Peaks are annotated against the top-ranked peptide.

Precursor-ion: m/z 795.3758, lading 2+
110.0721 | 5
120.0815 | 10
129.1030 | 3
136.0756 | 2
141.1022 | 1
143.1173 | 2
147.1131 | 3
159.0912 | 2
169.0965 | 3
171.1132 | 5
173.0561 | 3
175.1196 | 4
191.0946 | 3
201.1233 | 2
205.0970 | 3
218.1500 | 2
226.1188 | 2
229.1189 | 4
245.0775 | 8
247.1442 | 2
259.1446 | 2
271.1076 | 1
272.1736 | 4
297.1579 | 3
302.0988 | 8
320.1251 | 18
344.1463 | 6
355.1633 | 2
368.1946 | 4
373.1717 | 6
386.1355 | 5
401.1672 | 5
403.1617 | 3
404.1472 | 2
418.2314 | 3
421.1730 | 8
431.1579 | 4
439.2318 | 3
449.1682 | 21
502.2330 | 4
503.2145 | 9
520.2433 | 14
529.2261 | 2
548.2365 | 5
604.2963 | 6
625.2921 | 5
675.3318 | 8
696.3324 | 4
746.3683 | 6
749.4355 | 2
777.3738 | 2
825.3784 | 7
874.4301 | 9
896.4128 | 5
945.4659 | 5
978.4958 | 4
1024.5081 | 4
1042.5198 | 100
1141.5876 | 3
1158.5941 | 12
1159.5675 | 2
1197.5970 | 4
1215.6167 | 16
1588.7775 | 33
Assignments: [(147.1131, "y1"), (218.1500, "y2"), (418.2314, "y4"), (604.2963, "y6"), (675.3318, "y7"), (746.3683, "y8"), (874.4301, "y10"), (945.4659, "y11"), (1042.5198, "y12"), (1141.5876, "y13"), (205.0970, "b2"), (320.1251, "b3"), (449.1682, "b4"), (548.2365, "b5"), (129.1030, "y1-H2O"), (201.1233, "y2-NH3"), (1024.5081, "y12-H2O"), (431.1579, "b4-H2O"), (421.1730, "a4"), (520.2433, "a5"), (141.1022, "int(PA-CO)"), (169.0965, "int(PA)"), (173.0561, "int(GD)"), (226.1188, "int(PAG)"), (229.1189, "int(EV)"), (245.0775, "int(DE)"), (297.1579, "int(PAGA)"), (302.0988, "int(GDE)"), (344.1463, "int(DEV)"), (368.1946, "int(PAGAA)"), (401.1672, "int(GDEV)"), (439.2318, "int(PAGAAA)"), (120.0815, "imm(F)")]
Peptide: FGDEVPAGAAAGEAEAK (99%)
Formula: C68H104N18O26 | Calculated mass: 1588.7369 Da | Error: +0.1 ppm | Intensity explained: 64% | Bonds covered: 12 of 16 | Protein: Methionine--tRNA ligase (metG, A0ABY3Z3T8) | Location: 412-428 | Protein's organism: Streptomyces rimosus | Stretches of unproven order: F1-G2, G8-A9, G12-E13, A14-E15

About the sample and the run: Sample from Streptomyces rimosus subsp. rimosus. Experimental condition: material: cells. The protein sample was treated with trypsin for digestion. The peptides were measured on Q Exactive HF. The peak lists were processed by MaxQuant, which moves fragments of known charge to their 1+ m/z.